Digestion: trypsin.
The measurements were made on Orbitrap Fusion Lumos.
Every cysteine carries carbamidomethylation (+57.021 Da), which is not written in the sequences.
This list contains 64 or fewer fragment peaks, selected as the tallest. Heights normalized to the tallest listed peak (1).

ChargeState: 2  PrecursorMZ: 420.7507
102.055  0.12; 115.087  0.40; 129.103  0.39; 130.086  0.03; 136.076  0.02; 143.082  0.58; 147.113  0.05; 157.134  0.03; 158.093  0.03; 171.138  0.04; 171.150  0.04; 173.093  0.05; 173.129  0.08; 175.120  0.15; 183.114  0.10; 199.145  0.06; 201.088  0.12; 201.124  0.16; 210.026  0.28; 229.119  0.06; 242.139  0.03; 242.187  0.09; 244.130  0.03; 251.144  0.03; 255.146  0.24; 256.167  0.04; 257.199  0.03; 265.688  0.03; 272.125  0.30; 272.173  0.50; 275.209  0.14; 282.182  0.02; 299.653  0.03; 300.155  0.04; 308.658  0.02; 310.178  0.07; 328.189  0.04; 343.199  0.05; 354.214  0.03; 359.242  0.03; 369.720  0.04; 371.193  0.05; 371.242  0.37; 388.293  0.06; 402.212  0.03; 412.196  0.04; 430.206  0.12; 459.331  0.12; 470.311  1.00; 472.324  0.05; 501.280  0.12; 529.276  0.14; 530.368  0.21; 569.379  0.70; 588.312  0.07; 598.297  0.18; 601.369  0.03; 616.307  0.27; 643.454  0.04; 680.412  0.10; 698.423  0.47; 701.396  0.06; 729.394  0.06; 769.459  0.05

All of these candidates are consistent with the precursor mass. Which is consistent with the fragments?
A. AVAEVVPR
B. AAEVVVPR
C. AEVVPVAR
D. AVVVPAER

Answer: B
b and y ions matched to peaks: 6 for A, 10 for B, 4 for C and 2 for D.

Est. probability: 99%
What each peak is:
| m/z | ion |
|---|---|
| 102.055 | immonium E |
| 115.087 | a2 |
| 143.082 | b2 |
| 158.093 | y1-NH3 |
| 171.150 | VV-CO internal |
| 173.093 | AE-CO internal |
| 175.120 | y1 |
| 199.145 | VV internal |
| 201.088 | AE internal |
| 201.124 | EV-CO internal |
| 229.119 | EV internal |
| 244.130 | a3 |
| 255.146 | y2-NH3 |
| 272.125 | b3 |
| 272.173 | y2 |
| 300.155 | AEV internal |
| 310.178 | EVV-H2O internal |
| 328.189 | EVV internal |
| 343.199 | a4 |
| 354.214 | y3-NH3 |
| 371.193 | b4 |
| 371.242 | y3 |
| 470.311 | y4 |
| 569.379 | y5 |
| 680.412 | y6-H2O |
| 698.423 | y6 |
| 769.459 | y7 |